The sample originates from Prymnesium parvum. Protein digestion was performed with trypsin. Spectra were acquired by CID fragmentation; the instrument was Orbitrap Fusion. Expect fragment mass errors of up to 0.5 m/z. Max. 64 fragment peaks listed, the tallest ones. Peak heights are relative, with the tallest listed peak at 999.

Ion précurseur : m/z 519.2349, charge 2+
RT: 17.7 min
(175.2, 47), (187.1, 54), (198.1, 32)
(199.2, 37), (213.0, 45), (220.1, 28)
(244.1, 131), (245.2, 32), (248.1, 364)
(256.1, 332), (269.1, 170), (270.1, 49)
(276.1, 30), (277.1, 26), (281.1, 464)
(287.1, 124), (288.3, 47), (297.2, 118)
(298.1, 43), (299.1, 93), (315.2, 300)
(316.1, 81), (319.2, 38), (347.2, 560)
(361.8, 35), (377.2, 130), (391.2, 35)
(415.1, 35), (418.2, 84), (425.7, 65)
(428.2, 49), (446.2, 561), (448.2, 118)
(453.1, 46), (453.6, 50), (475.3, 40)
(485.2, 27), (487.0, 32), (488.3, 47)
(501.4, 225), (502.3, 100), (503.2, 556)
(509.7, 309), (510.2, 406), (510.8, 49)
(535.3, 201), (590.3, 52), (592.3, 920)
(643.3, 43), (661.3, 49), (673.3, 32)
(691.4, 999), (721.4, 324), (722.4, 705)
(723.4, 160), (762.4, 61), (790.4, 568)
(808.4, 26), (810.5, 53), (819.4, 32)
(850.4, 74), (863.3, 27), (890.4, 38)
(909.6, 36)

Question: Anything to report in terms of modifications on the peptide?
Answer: Yes. Reportable: carbamidomethylation on C2.

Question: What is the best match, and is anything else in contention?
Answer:
1. SC[Carbamidomethyl]VVGSASDR (confidence 99%)

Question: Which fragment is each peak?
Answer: y1 175.2, y3 377.2, y4 448.2, y5 535.3, y6 592.3, y7 691.4, y8 790.4, b2 248.1, b3 347.2, b4 446.2, b5 503.2, b6 590.3, b7 661.3, b9 863.3, y7-H2O 673.3, b4-H2O 428.2, b5-H2O 485.2, b7-H2O 643.3, a2 220.1, a3 319.2, a4 418.2, a5 475.3, precursor-H2O^2 510.2

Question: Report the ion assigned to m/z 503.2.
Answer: m/z 503.2 corresponds to b5, i.e. the first 5 residues (SCVVG), charge 1+.

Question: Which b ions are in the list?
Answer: b2, b3, b4, b5, b6, b7 and b9.

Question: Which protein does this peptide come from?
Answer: DUF4149 domain-containing protein (AB1Y20_004435, A0AB34J095), residues 68 to 77.

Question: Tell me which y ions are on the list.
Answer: y1, y3, y4, y5, y6, y7 and y8.